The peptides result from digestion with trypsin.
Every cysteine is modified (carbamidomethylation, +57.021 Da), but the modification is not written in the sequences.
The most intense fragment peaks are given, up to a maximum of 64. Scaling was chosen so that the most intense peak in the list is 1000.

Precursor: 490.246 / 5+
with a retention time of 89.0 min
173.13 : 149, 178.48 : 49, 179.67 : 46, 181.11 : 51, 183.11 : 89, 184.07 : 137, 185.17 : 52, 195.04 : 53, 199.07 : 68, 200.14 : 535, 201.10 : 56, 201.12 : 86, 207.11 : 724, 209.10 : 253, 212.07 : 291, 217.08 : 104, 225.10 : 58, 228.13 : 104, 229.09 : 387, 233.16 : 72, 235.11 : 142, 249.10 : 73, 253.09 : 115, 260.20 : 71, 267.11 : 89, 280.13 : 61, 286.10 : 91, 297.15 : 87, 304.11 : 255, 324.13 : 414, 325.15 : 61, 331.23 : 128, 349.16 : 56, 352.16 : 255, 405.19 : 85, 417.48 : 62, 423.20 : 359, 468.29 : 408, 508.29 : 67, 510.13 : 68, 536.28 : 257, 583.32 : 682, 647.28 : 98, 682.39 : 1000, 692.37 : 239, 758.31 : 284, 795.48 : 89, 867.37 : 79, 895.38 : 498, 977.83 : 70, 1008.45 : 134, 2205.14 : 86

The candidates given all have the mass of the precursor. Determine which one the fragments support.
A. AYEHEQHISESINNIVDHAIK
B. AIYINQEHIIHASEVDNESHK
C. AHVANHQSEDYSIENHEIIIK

A
Ion matches (b and y): 11 for A, 0 for B and 3 for C.

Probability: 99%
Fragment ions: internal IS-CO = 173.13, internal HA-CO = 181.11, internal IS-H2O = 183.11, internal SE-H2O = 199.07, internal NN-CO = 201.10, internal IS = 201.12, a2 = 207.11, internal HA = 209.10, internal SE = 217.08, internal DH-CO = 225.10, y6(3+) = 228.13, internal NN = 229.09, b2 = 235.11, internal EH-H2O = 249.10, internal DH = 253.09, y2 = 260.20, internal EH = 267.11, internal SES-H2O = 286.10, internal SES = 304.11, internal DHA = 324.13, y3 = 331.23, internal VDH = 352.16, internal VDHA = 423.20, y4 = 468.29, y5 = 583.32, b11-H2O(2+) = 647.28, y6 = 682.39, b6 = 758.31, y7 = 795.48, b7 = 895.38, b8 = 1008.45